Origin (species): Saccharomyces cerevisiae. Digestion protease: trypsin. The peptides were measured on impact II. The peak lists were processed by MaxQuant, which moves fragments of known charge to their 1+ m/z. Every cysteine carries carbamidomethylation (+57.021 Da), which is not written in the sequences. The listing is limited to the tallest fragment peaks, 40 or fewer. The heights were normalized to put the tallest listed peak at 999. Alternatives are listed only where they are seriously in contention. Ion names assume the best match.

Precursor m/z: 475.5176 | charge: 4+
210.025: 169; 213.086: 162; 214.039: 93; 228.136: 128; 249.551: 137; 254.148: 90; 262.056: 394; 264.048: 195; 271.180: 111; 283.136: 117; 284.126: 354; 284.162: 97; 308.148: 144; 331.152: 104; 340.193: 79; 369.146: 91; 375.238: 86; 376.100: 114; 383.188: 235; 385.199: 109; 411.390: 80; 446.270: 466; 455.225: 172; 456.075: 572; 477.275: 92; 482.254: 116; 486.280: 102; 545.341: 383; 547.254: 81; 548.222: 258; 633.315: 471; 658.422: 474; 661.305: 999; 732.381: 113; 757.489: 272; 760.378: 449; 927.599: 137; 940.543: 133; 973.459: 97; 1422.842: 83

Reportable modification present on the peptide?
No, none to report.

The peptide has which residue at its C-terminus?
Arginine, R.

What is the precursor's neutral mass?
1898.041 Da, the result of (m/z minus 1.00728) times 4.

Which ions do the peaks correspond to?
y3 +TVR 375.238
y4 +A 446.270
y5 +V 545.341
y6 +L 658.422
y7 +V 757.489
y9 +AV 927.599
b5 548.222
b6 +L 661.305
b6++ 331.152
b7 +V 760.378
a6 633.315
a7 732.381
internal PD 213.086
internal VPDA 383.188

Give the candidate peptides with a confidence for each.
CRSSGLVPDAVVLVATVR
Certainty: firm

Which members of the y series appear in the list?
y3, y4, y5, y6, y7 and y9.